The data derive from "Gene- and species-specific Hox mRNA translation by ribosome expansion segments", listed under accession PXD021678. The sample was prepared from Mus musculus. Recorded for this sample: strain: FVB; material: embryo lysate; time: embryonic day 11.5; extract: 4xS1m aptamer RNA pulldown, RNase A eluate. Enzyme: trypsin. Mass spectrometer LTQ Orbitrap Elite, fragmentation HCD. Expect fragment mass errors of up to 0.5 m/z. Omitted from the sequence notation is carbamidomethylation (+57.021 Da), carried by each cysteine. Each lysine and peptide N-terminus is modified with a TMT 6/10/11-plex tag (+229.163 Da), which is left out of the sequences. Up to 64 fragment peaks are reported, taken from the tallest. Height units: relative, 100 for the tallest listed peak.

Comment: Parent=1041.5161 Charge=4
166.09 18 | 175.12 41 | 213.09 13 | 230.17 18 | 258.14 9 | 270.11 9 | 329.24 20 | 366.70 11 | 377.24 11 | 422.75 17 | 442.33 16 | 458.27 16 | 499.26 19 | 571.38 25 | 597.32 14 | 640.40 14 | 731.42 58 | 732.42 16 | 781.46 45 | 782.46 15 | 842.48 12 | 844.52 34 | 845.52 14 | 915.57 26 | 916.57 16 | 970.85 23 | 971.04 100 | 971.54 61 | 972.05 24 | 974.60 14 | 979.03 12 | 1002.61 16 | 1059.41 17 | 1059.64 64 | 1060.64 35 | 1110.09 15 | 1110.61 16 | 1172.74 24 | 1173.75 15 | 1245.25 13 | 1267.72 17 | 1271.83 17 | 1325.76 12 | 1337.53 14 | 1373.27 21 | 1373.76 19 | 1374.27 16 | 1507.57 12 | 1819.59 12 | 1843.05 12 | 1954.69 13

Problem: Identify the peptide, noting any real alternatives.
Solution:
#1 VLECLASGIVM[+15.9949]PDGSGIYDPCEKEATDAIGHLDR	confident

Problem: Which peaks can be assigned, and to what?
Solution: 175.12: y1 | 329.24: b1 | 422.75: b5²⁺ | 442.33: b2 | 458.27: b6²⁺ | 499.26: y9²⁺ | 571.38: b3 | 597.32: y5 | 731.42: b4 | 732.42: b4 13C | 781.46: y7 | 782.46: y7 13C | 842.48: y13²⁺ | 844.52: b5 | 845.52: b5 13C | 915.57: b6 | 916.57: b6 13C | 971.04: y15²⁺ | 974.60: a7 | 1002.61: b7 | 1059.64: b8 | 1060.64: b8 13C | 1110.09: y17²⁺ | 1172.74: b9 | 1173.75: b9 13C | 1271.83: b10 | 1373.27: y23²⁺